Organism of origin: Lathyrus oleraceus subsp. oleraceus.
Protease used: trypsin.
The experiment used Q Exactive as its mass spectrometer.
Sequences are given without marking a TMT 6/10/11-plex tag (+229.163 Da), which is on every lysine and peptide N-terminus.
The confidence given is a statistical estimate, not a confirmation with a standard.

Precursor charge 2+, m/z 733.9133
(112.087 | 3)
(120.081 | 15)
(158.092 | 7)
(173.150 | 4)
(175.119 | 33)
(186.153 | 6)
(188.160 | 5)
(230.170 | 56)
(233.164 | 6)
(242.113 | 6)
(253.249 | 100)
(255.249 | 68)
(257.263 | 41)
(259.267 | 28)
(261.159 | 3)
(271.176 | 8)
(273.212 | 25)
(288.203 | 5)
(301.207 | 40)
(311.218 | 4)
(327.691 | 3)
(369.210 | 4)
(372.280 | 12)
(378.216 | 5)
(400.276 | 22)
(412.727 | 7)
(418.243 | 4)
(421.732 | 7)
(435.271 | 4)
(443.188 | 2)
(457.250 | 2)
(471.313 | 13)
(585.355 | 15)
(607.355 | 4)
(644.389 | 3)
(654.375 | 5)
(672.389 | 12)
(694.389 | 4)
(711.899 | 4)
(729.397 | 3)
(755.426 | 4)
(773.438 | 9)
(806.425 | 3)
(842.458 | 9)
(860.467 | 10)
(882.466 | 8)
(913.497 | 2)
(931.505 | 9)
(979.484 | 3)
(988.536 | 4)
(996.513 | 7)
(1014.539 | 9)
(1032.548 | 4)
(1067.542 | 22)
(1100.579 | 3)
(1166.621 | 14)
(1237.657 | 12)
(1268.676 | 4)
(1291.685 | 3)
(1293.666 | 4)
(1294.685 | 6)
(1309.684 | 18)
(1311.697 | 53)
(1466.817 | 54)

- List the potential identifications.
  AVANSTSATFLR
Posterior probability: 99%

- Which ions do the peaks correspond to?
  immonium R-NH3	112.087
immonium F	120.081
y1-NH3	158.092
y1	175.119
whole tag	230.170
y2-NH3	271.176
a1	273.212
y2	288.203
b1	301.207
a2	372.280
b2	400.276
y3-NH3	418.243
y3	435.271
b3	471.313
b4	585.355
y5	607.355
a5	644.389
b5-H2O	654.375
b5	672.389
y6	694.389
b6-H2O	755.426
b6	773.438
b7-H2O	842.458
b7	860.467
y8	882.466
b8-H2O	913.497
b8	931.505
y9-NH3	979.484
y9	996.513
b9-H2O	1014.539
b9	1032.548
y10	1067.542
y11	1166.621
precursor	1466.817

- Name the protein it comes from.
  26S proteasome regulatory subunit 4 A (KIW84_031837, A0A9D5AVR9, Pisum sativum), residues 244 to 255 (shared; other genes: 1).

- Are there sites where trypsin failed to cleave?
  It has none.

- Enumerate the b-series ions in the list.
  b1, b2, b3, b4, b5, b6, b7, b8 and b9.

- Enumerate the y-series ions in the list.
  y1, y2, y3, y5, y6, y8, y9, y10 and y11.